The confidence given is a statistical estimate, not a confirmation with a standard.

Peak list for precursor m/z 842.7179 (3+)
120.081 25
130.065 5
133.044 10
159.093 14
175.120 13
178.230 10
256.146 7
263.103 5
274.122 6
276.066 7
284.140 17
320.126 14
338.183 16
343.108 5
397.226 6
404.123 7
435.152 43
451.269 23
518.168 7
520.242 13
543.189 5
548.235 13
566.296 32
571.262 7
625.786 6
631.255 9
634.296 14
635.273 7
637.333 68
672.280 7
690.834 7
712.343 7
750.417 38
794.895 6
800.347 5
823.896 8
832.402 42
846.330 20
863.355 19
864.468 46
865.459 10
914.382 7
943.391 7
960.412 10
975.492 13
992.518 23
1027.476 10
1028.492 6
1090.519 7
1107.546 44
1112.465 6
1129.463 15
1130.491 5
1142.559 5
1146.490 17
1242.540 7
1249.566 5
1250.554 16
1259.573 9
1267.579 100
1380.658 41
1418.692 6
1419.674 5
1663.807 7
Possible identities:
  DGFDISNNPWIC(cam)DQNLADLYR: near certain
Calculated monoisotopic mass: 2525.1281 Da
Bond coverage: 17 of 20
Order not shown by the fragments: D1-F3
Identified fragments:
y1	175.120
y2	338.183
y3	451.269
y4	566.296
y5	637.333
y6	750.417
y7	864.468
y8	992.518
y9	1107.546
y10	1267.579
y10 2+	634.296
y11	1380.658
y11 2+	690.834
y13	1663.807
y13 2+	832.402
b3	320.126
b4	435.152
b5	548.235
b6	635.273
b8	863.355
b9	960.412
b10	1146.490
b11	1259.573
y8-NH3	975.492
y9-NH3	1090.519
y10-H2O	1249.566
y10-NH3	1250.554
y10-NH3 2+	625.786
y13-NH3 2+	823.896
b8-NH3	846.330
b9-NH3	943.391
b10-NH3	1129.463
b11-NH3	1242.540
a5	520.242
int. PW-CO	256.146
int. FD	263.103
int. IC(cam)	274.122
int. C(cam)D	276.066
int. PW	284.140
int. PWI	397.226
int. C(cam)DQ	404.123
int. C(cam)DQN	518.168
int. PWIC(cam)D	672.280
int. PWIC(cam)DQ	800.347
Imm-F	120.081
Imm-C(cam)	133.044
Imm-W	159.093

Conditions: Digestion enzyme: trypsin. Spectra from Orbitrap Fusion Lumos, fragmentation method HCD.